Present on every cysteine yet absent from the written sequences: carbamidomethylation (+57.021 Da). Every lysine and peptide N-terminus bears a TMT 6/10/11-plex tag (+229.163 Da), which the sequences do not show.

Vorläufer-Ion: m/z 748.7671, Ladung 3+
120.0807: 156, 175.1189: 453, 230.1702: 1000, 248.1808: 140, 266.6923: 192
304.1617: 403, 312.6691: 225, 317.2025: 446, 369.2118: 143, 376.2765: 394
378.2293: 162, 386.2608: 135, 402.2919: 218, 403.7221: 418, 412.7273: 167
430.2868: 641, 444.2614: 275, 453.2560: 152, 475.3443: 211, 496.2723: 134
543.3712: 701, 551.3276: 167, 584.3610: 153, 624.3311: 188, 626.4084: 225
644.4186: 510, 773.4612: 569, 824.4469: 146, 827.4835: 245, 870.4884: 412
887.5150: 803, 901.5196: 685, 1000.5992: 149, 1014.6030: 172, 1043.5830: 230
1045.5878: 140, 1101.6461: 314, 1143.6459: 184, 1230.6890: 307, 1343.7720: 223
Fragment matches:
ion	m/z
y1	175.1189
whole tag	230.1702
y2	304.1617
b1	317.2025
a2	402.2919
b2	430.2868
y5²⁺	444.2614
b3	543.3712
y7²⁺	551.3276
internal-PKE	584.3610
b4-H2O	626.4084
b4	644.4186
b5	773.4612
y5-NH3	870.4884
y5	887.5150
b6	901.5196
y6	1000.5992
b7	1014.6030
y7	1101.6461
b8	1143.6459
y8	1230.6890
y9	1343.7720
Match: SILTEQLETIPKEER (prob. 0.99)
Molecular formula: C93[13C]8H172N22[15N]2O32; Error: +0.7 ppm; Matched intensity: 72%; Bond coverage: 12 of 14; From protein: Microtubule-associated protein 2 (Map2, P15146); Taxon: Rattus norvegicus; Measured neutral mass: 2243.279 Da

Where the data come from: The analysed material came from Rattus norvegicus. Conditions of this sample: material: whole brain. The digestion used trypsin. Fragmentation by HCD; spectra measured on Orbitrap Fusion.